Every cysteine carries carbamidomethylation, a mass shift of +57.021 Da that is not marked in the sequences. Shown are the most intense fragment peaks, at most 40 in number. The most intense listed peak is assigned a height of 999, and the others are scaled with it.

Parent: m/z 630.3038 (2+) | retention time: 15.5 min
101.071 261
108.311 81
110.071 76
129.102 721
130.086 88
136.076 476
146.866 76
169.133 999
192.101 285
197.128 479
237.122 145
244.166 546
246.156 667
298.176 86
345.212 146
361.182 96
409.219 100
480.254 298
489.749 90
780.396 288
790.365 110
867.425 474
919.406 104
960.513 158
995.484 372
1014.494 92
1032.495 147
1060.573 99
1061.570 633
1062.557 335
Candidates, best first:
1) YTQSNSVAYAR - 0.99
Modified residues: none | Calculated mass: 1258.5942 Da | Explained intensity: 36% | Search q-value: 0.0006
Assignments: {"y2": 246.156, "Y immonium": 136.076, "y8": 867.425, "y9": 995.484, "y4": 480.254, "y7": 780.396, "Q immonium": 101.071, "a2": 237.122, "y3": 409.219}

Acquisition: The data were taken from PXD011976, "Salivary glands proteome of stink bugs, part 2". Material from Nezara viridula was analysed. Salivary gland proteomes of two phytophagous stink bugs, the invasive brown marmorated stink bug and the native southern green stink bug, were characterised by LC-MS/MS to compare salivary protein functions relevant to plant-insect interactions. This part of the dataset holds the southern green stink bug sample. Salivary glands from four mature females dissected, crushed and sonicated in extraction buffer; reduced, alkylated, cleaned up with a 2D Clean-Up Kit, digested in solution with trypsin; LC-MS/MS on Q Exactive Plus, positive ion mode. The protein sample was treated with trypsin for digestion. MS instrument: Q Exactive Plus.